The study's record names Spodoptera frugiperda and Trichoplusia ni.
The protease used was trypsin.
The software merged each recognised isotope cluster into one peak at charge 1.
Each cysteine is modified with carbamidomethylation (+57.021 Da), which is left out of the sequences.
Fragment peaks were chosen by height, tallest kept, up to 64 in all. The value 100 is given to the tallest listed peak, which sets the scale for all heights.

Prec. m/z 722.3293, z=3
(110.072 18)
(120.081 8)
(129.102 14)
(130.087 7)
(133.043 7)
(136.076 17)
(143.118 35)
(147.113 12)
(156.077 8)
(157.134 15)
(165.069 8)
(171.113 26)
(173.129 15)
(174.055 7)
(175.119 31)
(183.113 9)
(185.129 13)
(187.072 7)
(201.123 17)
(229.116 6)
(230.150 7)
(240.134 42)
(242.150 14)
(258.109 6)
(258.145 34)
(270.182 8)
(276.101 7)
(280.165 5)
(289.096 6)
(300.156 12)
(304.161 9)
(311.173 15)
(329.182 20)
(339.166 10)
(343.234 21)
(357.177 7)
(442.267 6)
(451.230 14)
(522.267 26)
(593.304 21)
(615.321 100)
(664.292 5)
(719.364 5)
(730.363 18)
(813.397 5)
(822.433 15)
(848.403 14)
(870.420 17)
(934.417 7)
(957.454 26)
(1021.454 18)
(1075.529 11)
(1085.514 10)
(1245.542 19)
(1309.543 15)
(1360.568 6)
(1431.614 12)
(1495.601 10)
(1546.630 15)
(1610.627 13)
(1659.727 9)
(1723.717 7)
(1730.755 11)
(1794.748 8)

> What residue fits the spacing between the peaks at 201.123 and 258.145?
gap=57.022; residue=glycine (G); residue mass=57.021

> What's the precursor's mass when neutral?
2163.966 Da, which is the difference m/z − 1.00728 multiplied by 3.

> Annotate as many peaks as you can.
110.072  immonium H
120.081  immonium F
133.043  immonium C(cam)
173.129  a2
175.119  y1
183.113  b2-H2O
201.123  b2
230.150  a3
240.134  b3-H2O
242.150  internal GIA
258.145  b3
300.156  internal ALD
304.161  y2
329.182  internal SGIA
442.267  b5
451.230  y3
522.267  y4
593.304  y5
730.363  y6
813.397  y7-CH4SO
870.420  y8-CH4SO
934.417  y8
957.454  y9-CH4SO
1021.454  y9
1085.514  y10-CH4SO
1245.542  y11-CH4SO
1309.543  y11
1360.568  y12-CH4SO
1431.614  y13-CH4SO
1495.601  y13
1546.630  y14-CH4SO
1610.627  y14
1659.727  y15-CH4SO
1723.717  y15
1730.755  y16-CH4SO
1794.748  y16

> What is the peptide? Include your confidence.
LSGIALDADCQSGM(+15.99)HAAFER
Est. probability: 99%
Other contenders: none in contention